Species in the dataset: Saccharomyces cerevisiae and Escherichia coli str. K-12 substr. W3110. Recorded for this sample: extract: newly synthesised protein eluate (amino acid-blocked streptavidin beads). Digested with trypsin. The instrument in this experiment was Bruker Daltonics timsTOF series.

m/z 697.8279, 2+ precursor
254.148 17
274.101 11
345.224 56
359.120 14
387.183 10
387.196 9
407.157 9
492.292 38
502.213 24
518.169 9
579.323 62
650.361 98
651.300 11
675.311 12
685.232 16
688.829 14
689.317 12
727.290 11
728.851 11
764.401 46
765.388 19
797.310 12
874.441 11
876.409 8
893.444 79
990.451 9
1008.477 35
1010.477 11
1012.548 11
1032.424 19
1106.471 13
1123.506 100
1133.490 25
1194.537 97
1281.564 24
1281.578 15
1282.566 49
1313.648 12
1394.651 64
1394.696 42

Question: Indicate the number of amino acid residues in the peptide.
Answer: The peptide has 13 residues.

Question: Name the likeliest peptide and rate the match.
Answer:
#1 LSADDENASFAVR | very strong, 99%

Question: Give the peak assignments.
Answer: 254.148 = b3-H2O | 274.101 = internal SAD | 345.224 = y3 | 359.120 = internal DEN | 387.183 = b4 | 492.292 = y4 | 502.213 = b5 | 579.323 = y5 | 650.361 = y6 | 688.829 = parent-H2O^2 | 689.317 = parent-NH3^2 | 727.290 = b7-H2O | 764.401 = y7 | 876.409 = y8-NH3 | 893.444 = y8 | 990.451 = y9-H2O | 1008.477 = y9 | 1032.424 = b10-H2O | 1106.471 = y10-NH3 | 1123.506 = y10 | 1194.537 = y11 | 1281.564 = y12 | 1394.651 = parent

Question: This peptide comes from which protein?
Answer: Phosphoenolpyruvate synthase (ppsA, P23538, Escherichia coli), residues 115 to 127.

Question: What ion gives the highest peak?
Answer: The signal at m/z 1123.506 is annotated y10: the last 10 residues (DDENASFAVR), charge 1+.